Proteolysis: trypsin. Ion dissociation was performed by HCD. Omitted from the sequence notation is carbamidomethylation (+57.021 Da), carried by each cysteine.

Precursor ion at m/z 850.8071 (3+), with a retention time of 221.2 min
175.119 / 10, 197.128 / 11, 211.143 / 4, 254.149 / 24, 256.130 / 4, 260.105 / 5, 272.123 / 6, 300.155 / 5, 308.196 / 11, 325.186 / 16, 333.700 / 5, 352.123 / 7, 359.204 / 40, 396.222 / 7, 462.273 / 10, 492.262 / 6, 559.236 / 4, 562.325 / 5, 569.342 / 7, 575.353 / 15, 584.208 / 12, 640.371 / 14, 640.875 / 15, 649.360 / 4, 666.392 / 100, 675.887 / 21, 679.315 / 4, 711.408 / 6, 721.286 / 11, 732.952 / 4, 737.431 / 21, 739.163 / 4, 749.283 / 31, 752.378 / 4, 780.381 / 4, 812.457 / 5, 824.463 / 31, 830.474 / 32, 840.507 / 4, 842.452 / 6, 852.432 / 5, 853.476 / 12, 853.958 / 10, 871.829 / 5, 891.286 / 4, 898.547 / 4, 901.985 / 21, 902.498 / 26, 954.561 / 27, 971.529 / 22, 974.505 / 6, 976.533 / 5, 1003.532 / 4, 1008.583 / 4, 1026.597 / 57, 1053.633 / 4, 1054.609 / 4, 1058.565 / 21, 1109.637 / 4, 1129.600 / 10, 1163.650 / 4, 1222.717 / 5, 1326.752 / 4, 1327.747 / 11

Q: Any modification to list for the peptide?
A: No reportable modification.

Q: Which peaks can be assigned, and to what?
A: y1 at 175.119; int. PV at 197.128; int. PL at 211.143; int. PVG at 254.149; b3 at 256.130; int. PPL at 308.196; y6-NH3++ at 325.186; y6++ at 333.700; y3 at 359.204; int. PVGAA at 396.222; int. PGPPL at 462.273; y5 at 569.342; int. PGPPLI at 575.353; y6-NH3 at 649.360; y6 at 666.392; y7 at 737.431; y8 at 824.463; b9 at 830.474; y9 at 971.529; b11-H2O at 1008.583; b11 at 1026.597; y10 at 1058.565; y11 at 1129.600; b13 at 1222.717

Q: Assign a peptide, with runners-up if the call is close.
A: GPTPGPPLIPVPVGAAASFSAPPIPSR
Confidence: 99%
Also possible: n/a

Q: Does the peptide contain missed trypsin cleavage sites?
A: Zero.

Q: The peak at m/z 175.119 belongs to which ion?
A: What appears at m/z 175.119 is y1, namely the last residue (R), charge 1+.

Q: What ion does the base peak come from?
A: The ion y6 accounts for m/z 666.392: the last 6 residues (PPIPSR), charge 1+.